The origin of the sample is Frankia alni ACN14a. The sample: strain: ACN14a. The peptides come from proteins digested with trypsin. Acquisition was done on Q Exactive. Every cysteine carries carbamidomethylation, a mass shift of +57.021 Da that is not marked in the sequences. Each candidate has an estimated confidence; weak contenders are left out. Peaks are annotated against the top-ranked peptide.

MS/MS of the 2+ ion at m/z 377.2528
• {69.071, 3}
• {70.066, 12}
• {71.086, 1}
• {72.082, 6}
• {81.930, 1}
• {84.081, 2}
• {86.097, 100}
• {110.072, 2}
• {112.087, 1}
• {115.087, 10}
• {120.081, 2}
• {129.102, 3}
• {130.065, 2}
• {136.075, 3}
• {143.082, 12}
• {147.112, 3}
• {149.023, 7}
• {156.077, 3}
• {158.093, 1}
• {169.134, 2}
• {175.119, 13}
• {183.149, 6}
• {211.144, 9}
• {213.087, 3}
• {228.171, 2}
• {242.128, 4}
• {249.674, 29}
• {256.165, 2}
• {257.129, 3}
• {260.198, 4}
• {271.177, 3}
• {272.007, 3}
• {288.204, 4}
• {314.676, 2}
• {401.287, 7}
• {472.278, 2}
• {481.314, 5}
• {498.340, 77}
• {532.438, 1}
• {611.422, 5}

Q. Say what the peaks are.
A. 86.097 immonium L/I, 498.340 y4, 249.674 y4++, 175.119 y1, 70.066 immonium P, 143.082 b2, 115.087 a2, 211.144 int(IP), 401.287 y3, 183.149 int(IP-CO), 611.422 y5, 481.314 y4-NH3, 288.204 y2, 271.177 y2-NH3, 256.165 b3, 228.171 a3, 158.093 y1-NH3, 112.087 immonium R-NH3

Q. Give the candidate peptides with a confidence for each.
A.
- AAIPLLR - near certain, 98%

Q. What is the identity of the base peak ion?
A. m/z 86.097 = immonium L/I; the immonium ion of leucine or isoleucine.

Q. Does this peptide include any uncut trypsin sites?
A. No site was missed.